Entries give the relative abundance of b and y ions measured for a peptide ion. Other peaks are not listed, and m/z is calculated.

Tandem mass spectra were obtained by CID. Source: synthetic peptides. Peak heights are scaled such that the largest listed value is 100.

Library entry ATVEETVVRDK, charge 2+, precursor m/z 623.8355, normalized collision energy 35
262.140 11 y2+
272.160 4 b3+
359.216 2 y6++
401.203 12 b4+
418.241 43 y3+
423.738 9 y7++
488.259 38 y8++
493.269 1 b9++
517.309 64 y4+
530.246 7 b5+
537.793 100 y9++
550.783 2 b10++
588.317 30 y10++
616.378 27 y5+
631.293 2 b6+
717.425 91 y6+
730.362 4 b7+
829.430 12 b8+
846.468 79 y7+
975.511 61 y8+
985.531 22 b9+
1074.579 17 y9+
1100.558 26 b10+

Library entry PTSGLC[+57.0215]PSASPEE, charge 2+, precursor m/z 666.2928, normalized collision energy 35
199.108 1 b2+
277.103 2 y2+
374.156 37 y3+
456.245 18 b5+
461.188 50 y4+
532.225 4 y5+
616.276 100 b6+
619.257 3 y6+
713.329 3 b7+
716.310 91 y7+
800.361 6 b8+
871.398 60 b9+
876.340 30 y8+
958.430 57 b10+
989.424 1 y9+
1046.446 2 y10+
1055.483 6 b11+
1184.525 10 b12+

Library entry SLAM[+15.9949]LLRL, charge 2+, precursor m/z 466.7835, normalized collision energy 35
201.123 15 b2+
272.160 5 b3+
288.203 37 y2+
366.725 38 y6++
401.287 100 y3+
419.196 7 b4+
423.267 7 y7++
514.371 14 y4+
532.280 7 b5+
645.364 18 b6+
661.407 11 y5+
732.444 38 y6+
801.465 9 b7+